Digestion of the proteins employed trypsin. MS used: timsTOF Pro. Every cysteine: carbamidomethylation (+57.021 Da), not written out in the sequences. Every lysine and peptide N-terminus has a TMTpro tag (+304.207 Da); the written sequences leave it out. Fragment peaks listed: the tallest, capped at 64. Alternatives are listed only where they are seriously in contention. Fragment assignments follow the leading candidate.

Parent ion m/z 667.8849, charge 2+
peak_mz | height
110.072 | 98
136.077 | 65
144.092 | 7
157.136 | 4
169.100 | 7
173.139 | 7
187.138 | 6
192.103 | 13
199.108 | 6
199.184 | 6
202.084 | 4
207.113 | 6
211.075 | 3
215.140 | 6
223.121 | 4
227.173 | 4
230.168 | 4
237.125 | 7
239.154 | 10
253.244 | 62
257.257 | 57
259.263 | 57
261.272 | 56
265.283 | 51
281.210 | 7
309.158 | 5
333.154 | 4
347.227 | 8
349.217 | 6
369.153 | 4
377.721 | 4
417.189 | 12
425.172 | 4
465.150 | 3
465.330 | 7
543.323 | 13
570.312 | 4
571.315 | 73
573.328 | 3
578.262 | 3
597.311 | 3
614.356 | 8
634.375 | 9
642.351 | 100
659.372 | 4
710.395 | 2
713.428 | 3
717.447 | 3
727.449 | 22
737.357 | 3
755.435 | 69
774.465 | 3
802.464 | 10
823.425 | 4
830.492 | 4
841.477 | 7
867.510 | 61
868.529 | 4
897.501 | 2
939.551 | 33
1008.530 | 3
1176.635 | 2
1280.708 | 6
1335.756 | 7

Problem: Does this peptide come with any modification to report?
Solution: No.

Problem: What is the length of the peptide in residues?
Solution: It contains 9 residues.

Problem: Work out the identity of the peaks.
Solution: b2 +EH 571.315, b3 +A 642.351, b4 +L 755.435, b6 +LA 939.551, y2-H2O 215.140, a2 543.323, a3 614.356, prec-NH3^2 659.372, internal-LL 227.173, immonium H 110.072, immonium Y 136.077

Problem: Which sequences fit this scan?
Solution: EHALLAYTL
Confidence in the match: 85%

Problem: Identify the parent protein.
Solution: Elongation factor 1-alpha 1 (EEF1A1, P62629), residues 135 to 143; number of other genes with the same peptide: 5.

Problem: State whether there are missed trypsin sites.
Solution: No site was missed.

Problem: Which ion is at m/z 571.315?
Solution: The peak at m/z 571.315 belongs to b2, i.e. the first 2 residues (EH), charge 1+.